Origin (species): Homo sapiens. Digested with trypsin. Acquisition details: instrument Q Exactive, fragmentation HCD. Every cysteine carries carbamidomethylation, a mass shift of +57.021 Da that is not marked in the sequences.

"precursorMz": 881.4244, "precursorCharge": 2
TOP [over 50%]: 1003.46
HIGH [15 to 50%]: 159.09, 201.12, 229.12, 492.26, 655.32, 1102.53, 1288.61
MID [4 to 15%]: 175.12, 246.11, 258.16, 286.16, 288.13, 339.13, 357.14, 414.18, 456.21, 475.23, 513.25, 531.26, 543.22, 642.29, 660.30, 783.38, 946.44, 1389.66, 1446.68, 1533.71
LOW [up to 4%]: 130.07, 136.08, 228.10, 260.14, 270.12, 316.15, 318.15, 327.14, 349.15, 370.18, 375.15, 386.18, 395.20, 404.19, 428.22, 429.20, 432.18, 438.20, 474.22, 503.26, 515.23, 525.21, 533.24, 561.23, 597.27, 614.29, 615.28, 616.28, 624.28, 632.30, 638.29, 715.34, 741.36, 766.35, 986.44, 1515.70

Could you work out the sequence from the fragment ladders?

The 2+ precursor ion, m/z 881.4244, has neutral mass 1760.834 Da.

y series, C-terminal residue first, counted from water plus a proton (19.018):
y1 175.12: +156.10 = R
y3 395.20: +220.08 = a gap, perhaps G + Y
y4 492.26: +97.06 = P
y5 655.32: +163.06 = Y
y6 783.38: +128.06 = Q
y7 946.44: +163.06 = Y
y8 1003.46: +57.02 = G
y9 1102.53: +99.07 = V
y10 1288.61: +186.08 = W
y11 1389.66: +101.05 = T
y12 1446.68: +57.02 = G
y13 1533.71: +87.03 = S
The gap from the last y ion to the whole peptide (MH+) is 228.13, which corresponds to an unread stretch

b series, N-terminal residue first, counted from a proton (1.007):
b2 229.12: +228.11 = a gap, perhaps D + L/I, or E + V, or M + P
b3 316.15: +87.03 = S
b5 474.22: +158.07 = a gap, perhaps A + S, or G + T
b6 660.30: +186.08 = W

Together the steps give {228.11}SGTWVGYQYP{220.08}R, with each open stretch written as its mass.

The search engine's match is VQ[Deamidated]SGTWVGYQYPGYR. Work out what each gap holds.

VQ[Deamidated] accounts for the 228.11 gap (calc. 228.111).
GY accounts for the 220.08 gap (calc. 220.085).
The whole peptide comes to 1760.816 Da, against 1760.834 measured.

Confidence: very high
Fragment matches:
136.08	imm. Y
159.09	imm. W
175.12	y1+
201.12	a2+
228.10	int(SGT-H2O)
229.12	b2+
246.11	int(SGT)
258.16	int(WV-CO)
260.14	int(TW-CO)
270.12	int(TW-H2O)
286.16	int(WV)
288.13	int(TW)
316.15	b3+
318.15	int(YPG)
349.15	int(GYQ)
375.15	int(Q[Deamidated]SGT)
395.20	y3+
456.21	b5-H2O+
474.22	b5+
475.23	y4-NH3+
492.26	y4+
632.30	a6+
638.29	y5-NH3+
642.29	b6-H2O+
655.32	y5+
660.30	b6+
741.36	b7-H2O+
766.35	y6-NH3+
783.38	y6+
946.44	y7+
986.44	y8-NH3+
1003.46	y8+
1102.53	y9+
1288.61	y10+
1389.66	y11+
1446.68	y12+
1515.70	y13-H2O+
1533.71	y13+